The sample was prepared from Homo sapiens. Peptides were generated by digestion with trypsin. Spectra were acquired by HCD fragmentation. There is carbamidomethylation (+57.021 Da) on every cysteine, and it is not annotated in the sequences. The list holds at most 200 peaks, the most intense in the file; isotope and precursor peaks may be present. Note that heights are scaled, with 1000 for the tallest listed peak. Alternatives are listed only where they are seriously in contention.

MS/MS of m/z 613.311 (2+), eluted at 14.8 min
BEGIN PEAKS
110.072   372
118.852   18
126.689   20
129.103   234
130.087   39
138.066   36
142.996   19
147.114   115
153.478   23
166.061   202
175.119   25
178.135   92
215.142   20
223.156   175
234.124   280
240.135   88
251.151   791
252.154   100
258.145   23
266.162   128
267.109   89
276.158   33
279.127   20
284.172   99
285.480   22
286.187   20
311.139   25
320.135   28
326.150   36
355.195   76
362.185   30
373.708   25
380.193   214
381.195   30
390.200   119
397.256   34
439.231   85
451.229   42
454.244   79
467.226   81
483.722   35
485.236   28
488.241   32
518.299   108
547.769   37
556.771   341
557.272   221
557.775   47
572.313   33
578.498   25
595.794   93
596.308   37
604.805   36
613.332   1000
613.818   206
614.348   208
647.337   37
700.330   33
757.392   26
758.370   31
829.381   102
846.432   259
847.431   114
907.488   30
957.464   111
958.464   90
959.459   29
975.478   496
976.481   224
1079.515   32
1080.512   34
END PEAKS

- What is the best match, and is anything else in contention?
  1. LHEAQEKNEK [probable]

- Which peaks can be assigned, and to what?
  251.151,b2
975.478,y8
110.072,immonium H
556.771,y9^2
846.432,y7
129.103,y1-18
976.481,y8 13C
557.272,y9^2 13C
380.193,b3
223.156,a2
390.200,y3
147.114,y1
847.431,y7 13C
957.464,y8-18
518.299,y4
252.154,b2 13C
958.464,y8-18 13C
267.109,int HE
467.226,b8-17^2
557.775,y9^2 13C2
451.229,b4
130.087,y1-17
547.769,y9-18^2
647.337,y5
604.805,precursor-17^2
1080.512,b9 13C
276.158,y2
488.241,y8^2
1079.515,b9
758.370,y6-17
381.195,b3 13C
362.185,b3-18
757.392,y6-18
258.145,y2-18

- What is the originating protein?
  Cytospin-A (SPECC1L, Q69YQ0), residues 778 to 787.

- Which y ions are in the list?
  y1, y2, y3, y4, y5, y7, y8 and y9.